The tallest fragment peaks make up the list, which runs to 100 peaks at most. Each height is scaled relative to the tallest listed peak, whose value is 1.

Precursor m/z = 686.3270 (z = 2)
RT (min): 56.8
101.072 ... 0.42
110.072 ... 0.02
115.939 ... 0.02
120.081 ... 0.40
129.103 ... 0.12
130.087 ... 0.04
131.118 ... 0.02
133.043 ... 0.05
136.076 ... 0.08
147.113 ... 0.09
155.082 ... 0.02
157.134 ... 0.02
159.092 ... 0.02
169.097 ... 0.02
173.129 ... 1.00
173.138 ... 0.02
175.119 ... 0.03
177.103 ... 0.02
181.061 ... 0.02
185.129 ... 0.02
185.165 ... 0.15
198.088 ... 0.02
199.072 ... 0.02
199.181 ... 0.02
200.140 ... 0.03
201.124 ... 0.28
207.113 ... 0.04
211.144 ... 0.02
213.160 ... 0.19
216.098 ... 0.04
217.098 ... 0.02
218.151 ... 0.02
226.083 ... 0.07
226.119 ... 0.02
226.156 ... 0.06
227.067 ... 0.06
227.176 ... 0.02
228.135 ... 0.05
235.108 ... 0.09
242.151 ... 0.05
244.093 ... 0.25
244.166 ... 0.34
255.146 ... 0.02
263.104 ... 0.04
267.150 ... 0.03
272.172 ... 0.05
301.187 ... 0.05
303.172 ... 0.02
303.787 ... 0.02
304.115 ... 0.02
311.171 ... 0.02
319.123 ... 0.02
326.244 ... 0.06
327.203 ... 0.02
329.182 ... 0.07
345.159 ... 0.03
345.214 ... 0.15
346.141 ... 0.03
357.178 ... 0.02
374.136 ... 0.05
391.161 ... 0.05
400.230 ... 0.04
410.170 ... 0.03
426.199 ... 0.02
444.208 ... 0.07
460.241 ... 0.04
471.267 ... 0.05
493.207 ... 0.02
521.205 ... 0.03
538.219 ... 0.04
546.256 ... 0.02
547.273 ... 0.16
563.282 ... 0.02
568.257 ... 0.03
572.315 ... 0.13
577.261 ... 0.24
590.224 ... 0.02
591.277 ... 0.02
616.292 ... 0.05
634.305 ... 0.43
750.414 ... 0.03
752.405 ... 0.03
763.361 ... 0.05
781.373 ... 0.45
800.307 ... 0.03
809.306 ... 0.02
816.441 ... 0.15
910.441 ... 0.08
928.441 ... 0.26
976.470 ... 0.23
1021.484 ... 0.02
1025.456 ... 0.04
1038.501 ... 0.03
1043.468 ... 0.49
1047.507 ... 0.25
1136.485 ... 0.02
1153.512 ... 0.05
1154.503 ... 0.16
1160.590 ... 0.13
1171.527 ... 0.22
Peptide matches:
  SLQDFFSSDTPK - 99%
Modified residues: none; Monoisotopic mass: 1370.6354 Da; Mass error: +2.9 ppm; Share of listed intensity explained: 69%; Bonds covered: 10 of 11; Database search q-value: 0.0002; Neutral mass: 1370.639 Da
Assignments:
ion	m/z
a2	173.129
y9	1043.468
y7	781.373
y6	634.305
imm. Q	101.072
imm. F	120.081
y2	244.166
b2	201.124
y8	928.441
int QD	244.093
y10-H2O++	577.261
y10	1171.527
y10-NH3	1154.503
y5	547.273
y3	345.214
y1-H2O	129.103
y1	147.113
int FS	235.108
b3	329.182
b4	444.208
y2-H2O	226.156
y7-H2O	763.361
int QDF	391.161
y6-H2O	616.292
y10-H2O	1153.512
int LQ	242.151
a3	301.187
y4	460.241
int DF	263.104
y9-H2O	1025.456
int QD-CO	216.098
int FS-CO	207.113
y1-NH3	130.087
int DFF	410.170
a5	563.282
int LQD	357.178
b4-H2O	426.199
b5	591.277
y3-H2O	327.203
int SDT	304.115
b3-H2O	311.171
int FS-H2O	217.098

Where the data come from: Source organism: Actinia fragacea. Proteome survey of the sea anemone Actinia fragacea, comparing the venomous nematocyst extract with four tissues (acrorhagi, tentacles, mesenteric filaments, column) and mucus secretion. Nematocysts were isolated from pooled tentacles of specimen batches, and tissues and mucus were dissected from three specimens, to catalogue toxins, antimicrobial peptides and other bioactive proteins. Sample conditions: extract: SDT buffer protein extract, trypsin digest. The proteins underwent trypsin digestion. Tandem mass spectra were obtained on Q Exactive HF by means of HCD fragmentation.